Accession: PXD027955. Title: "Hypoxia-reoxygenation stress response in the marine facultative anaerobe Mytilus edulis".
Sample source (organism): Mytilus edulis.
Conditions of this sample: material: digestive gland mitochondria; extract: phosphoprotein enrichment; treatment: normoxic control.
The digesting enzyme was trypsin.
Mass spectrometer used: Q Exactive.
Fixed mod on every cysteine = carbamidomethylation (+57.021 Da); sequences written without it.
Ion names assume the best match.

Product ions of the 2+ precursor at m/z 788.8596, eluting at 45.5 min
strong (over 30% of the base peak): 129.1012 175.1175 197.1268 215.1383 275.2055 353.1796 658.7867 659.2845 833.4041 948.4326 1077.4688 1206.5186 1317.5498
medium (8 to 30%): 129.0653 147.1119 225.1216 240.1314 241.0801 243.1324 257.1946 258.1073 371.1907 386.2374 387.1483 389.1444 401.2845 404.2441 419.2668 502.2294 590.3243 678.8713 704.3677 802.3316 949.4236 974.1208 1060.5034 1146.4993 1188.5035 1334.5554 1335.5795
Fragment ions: 147.1119: y1 +K; 275.2055: y2 +K; 404.2441: y3 +E; 590.3243: y4 +W; 704.3677: y5 +N; 833.4041: y6 +E; 948.4326: y7 +D; 1077.4688: y8 +E; 1206.5186: y9 +E; 243.1324: b2 +EI; 371.1907: b3 +Q; 129.1012: y1-H2O; 257.1946: y2-H2O; 386.2374: y3-H2O; 1188.5035: y9-H2O; 1317.5498: y10-NH3; 658.7867: y10-H2O++; 659.2845: y10-NH3++; 225.1216: b2-H2O; 353.1796: b3-H2O; 215.1383: a2; 258.1073: int. QE; 387.1483: int. QEE
Candidate peptides: {"EIQEEDENWEKK": 0.99}
PTMs: none; Molecular formula: C67H101N17O27; Mass error: -0.4 ppm; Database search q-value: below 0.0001; From protein: Vacuolar protein sorting-associated protein 35 (MEDL_10912, A0A8S3QNE7); Species: Mytilus edulis; Precursor neutral mass: 1575.705 Da